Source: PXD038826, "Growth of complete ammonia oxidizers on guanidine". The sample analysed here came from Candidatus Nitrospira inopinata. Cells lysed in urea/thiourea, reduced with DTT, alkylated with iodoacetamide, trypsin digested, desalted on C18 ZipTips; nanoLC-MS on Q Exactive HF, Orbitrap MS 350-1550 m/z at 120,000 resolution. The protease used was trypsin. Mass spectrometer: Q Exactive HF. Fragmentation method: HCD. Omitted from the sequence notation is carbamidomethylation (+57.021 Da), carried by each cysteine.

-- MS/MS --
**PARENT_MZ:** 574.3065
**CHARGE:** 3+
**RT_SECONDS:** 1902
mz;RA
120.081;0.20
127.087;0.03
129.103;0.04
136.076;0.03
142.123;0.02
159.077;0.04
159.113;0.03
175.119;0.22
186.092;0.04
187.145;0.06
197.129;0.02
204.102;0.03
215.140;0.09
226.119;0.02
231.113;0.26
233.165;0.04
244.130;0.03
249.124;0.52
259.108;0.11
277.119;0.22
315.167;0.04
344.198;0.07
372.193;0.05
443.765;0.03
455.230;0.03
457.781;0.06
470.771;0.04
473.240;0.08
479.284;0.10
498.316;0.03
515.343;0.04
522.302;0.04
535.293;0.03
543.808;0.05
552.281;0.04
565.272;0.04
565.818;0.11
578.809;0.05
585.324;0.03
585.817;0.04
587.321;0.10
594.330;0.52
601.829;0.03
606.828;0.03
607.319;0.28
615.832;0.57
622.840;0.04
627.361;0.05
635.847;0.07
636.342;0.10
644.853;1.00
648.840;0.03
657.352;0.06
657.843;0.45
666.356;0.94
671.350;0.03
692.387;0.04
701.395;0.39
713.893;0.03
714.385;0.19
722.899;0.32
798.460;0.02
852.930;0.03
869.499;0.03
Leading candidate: EFITGSEAAK(carb)EAIRR, probability 0.90
Precursor mass error: +4.2 ppm
Source protein: 2-oxoglutarate:ferredoxin oxidoredutase alpha subunit (forA, A0A0S4KPW9)
Measured neutral mass: 1719.898 Da
Residues whose order the peaks leave open: E1-F2, A9-E11, A12-R14
What each peak is: imm F 120.081, int(TG) 159.077, y1 175.119, int(IT-CO) 187.145, int(IT-H2O) 197.129, int(IT) 215.140, a2 249.124, b2-H2O 259.108, b2 277.119, b3-H2O 372.193, y7²⁺ 443.765, y8-NH3²⁺ 470.771, b4-H2O 473.240, y8²⁺ 479.284, y4-NH3 498.316, y4 515.343, y9-NH3²⁺ 535.293, y9²⁺ 543.808, y10-NH3²⁺ 578.809, y10²⁺ 587.321, y11-H2O²⁺ 606.828, y11-NH3²⁺ 607.319, y11²⁺ 615.832, y5-NH3 627.361, y12-H2O²⁺ 657.352, y12-NH3²⁺ 657.843, y12²⁺ 666.356, y13-H2O²⁺ 713.893, y13-NH3²⁺ 714.385, y13²⁺ 722.899, y6-NH3 798.460, y7-NH3 869.499